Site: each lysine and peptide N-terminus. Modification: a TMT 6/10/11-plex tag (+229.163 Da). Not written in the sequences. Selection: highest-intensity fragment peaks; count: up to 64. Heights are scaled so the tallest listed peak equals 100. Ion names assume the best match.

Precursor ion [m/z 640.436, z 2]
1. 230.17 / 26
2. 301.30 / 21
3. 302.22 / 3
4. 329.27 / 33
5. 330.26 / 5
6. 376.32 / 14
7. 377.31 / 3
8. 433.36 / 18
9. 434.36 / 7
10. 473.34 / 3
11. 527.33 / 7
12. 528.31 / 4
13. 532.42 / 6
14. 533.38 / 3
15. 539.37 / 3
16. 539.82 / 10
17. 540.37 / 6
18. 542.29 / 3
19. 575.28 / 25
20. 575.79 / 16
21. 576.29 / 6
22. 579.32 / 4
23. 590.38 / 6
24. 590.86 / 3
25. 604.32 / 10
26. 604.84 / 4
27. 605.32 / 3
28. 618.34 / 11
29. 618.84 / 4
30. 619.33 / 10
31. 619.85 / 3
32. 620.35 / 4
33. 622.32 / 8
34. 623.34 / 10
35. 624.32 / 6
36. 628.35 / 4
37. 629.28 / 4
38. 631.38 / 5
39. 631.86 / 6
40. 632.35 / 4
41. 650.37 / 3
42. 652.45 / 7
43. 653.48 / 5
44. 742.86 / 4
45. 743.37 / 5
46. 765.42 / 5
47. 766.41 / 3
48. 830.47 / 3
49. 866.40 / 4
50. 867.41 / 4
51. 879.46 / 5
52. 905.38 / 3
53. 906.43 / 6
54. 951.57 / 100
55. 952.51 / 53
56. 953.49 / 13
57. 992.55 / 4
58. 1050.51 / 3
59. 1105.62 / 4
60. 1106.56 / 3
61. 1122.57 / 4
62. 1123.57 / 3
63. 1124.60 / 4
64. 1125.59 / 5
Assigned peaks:
628.35 → y_5
951.57 → y_8 +PLI
329.27 → b_1 +V
539.37 → b_3 +PL
652.45 → b_4 +I
765.42 → b_5 +L
879.46 → b_6 +N
992.55 → b_7 +L
1105.62 → b_8 +I
301.30 → a_1
952.51 → y_8 isotope
1106.56 → b_8 isotope
Best candidate: VPLILNLIR, almost certain, 99%
Chemical formula: C58[13C]4H111N14[15N]O13; Theoretical neutral mass: 1278.8590 Da; Intensity explained: 41%; Bonds covered: 7 of 8; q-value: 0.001; Protein's organism: Homo sapiens; Measured neutral mass: 1278.857 Da; Order taken from the database: P2-L3

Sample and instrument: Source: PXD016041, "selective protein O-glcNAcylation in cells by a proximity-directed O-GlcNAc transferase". The sample was prepared from Homo sapiens. Digest: trypsin. Recorded with CID fragmentation (instrument: LTQ Orbitrap). The fragment scans are low resolution (about ±0.5 m/z).